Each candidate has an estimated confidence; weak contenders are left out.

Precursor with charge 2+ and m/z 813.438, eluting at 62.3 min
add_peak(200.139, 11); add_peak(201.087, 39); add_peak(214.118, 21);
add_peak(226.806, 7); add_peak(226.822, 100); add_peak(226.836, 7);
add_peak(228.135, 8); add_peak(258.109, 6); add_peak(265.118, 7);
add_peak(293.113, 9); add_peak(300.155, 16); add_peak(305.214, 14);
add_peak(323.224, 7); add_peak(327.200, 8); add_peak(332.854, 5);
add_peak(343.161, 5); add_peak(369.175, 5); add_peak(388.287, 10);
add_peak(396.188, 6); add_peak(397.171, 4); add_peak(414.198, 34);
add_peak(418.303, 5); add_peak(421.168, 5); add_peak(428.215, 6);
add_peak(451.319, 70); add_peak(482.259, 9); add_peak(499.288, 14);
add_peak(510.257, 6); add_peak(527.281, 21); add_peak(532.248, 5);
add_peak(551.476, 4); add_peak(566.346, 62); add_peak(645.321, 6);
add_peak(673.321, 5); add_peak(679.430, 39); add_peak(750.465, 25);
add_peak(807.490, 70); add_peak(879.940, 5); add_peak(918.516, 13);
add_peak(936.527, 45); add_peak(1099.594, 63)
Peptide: AEVNIYEGALDK[TMTpro] (almost certain)
Monoisotopic mass: 1624.8633 Da; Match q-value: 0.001
Peak labels: 451.319 (y1 +K[TMTpro]); 566.346 (y2 +D); 679.430 (y3 +L); 750.465 (y4 +A); 807.490 (y5 +G); 936.527 (y6 +E); 1099.594 (y7 +Y); 201.087 (b2 +AE); 300.155 (b3 +V); 414.198 (b4 +N); 527.281 (b5 +I); 918.516 (y6-H2O); 396.188 (b4-H2O); 397.171 (b4-NH3); 510.257 (b5-NH3); 673.321 (b6-NH3); 499.288 (a5); 200.139 (int. NI-CO); 214.118 (int. VN); 228.135 (int. NI); 258.109 (int. EGA); 265.118 (int. YE-CO); 293.113 (int. YE); 327.200 (int. VNI); 343.161 (int. EVN); 421.168 (int. YEGA); 305.214 (cleaved tag)

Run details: Proteins were subjected to digestion with trypsin. Spectra from Orbitrap Fusion Lumos.